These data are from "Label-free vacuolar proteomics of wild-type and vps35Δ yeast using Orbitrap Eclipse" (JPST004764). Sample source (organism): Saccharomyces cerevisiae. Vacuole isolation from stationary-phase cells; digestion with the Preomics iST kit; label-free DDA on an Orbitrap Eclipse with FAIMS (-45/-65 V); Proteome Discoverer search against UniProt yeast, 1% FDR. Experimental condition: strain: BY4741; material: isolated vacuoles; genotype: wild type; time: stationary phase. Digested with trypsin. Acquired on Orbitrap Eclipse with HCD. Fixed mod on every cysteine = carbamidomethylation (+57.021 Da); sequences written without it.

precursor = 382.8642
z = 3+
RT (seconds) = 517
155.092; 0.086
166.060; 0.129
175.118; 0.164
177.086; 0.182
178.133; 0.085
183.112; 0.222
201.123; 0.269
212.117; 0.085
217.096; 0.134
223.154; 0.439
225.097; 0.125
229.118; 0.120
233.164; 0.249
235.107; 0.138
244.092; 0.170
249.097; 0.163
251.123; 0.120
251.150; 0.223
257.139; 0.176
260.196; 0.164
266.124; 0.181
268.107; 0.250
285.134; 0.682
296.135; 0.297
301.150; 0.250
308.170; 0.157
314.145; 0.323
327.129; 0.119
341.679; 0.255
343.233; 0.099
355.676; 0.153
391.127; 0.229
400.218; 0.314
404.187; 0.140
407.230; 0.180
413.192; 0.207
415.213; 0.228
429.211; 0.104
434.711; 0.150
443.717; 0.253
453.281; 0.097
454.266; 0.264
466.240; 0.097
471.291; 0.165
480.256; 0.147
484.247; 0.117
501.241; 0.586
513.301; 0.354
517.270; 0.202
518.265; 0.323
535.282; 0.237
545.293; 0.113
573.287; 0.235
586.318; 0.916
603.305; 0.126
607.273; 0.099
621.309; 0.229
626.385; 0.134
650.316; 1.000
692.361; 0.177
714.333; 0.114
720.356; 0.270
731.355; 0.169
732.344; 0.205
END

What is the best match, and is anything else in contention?
IFHQHGIHSA
Conf.: firm
Also possible: nothing close

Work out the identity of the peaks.
- 177.086: y2
- 233.164: a2
- 296.135: y3-18
- 314.145: y3
- 434.711: y8-18^2+
- 443.717: y8^2+
- 466.240: y5-18
- 484.247: y5
- 621.309: y6
- 692.361: a6
- 720.356: b6
- 731.355: y7-18
- 732.344: y7-17

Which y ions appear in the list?
y2, y3, y5, y6 and y8.

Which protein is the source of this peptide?
Vacuolar zinc transporter ZRC1 (ZRC1, P20107), residues 358 to 367.

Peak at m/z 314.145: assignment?
The ion at m/z 314.145 is y3, corresponding to the last 3 residues (HSA), charge 1+.

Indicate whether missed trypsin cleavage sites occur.
No, none.